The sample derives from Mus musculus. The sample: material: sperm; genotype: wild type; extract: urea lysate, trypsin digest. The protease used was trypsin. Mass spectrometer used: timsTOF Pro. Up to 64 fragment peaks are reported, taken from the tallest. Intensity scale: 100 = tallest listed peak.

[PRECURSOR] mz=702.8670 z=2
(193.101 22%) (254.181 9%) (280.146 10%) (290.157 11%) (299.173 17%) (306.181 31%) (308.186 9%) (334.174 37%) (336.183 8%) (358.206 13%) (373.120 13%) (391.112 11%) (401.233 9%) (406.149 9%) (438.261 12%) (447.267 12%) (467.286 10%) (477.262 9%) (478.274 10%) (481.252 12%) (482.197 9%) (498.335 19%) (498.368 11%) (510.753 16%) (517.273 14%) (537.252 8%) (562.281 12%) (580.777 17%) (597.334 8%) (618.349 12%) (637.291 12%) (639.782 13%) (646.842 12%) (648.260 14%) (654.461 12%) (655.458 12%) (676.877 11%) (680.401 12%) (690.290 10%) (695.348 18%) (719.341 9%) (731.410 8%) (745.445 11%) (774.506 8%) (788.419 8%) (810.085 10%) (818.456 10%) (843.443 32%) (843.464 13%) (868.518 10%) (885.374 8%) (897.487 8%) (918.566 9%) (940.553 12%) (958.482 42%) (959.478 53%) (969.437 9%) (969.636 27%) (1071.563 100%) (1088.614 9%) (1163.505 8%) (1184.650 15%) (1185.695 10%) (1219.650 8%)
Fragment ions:
306.181 a2+
334.174 b2+
447.267 b3+
498.335 y4+
562.281 b4+
843.443 y7+
958.482 y8+
1071.563 y9+
1184.650 y10+
Possible identities:
  [Carbamidomethyl]-YLLDNC[Carbamidomethyl]APLLR, probability 0.80
  none of these, probability 0.20
Precursor neutral mass: 1403.719 Da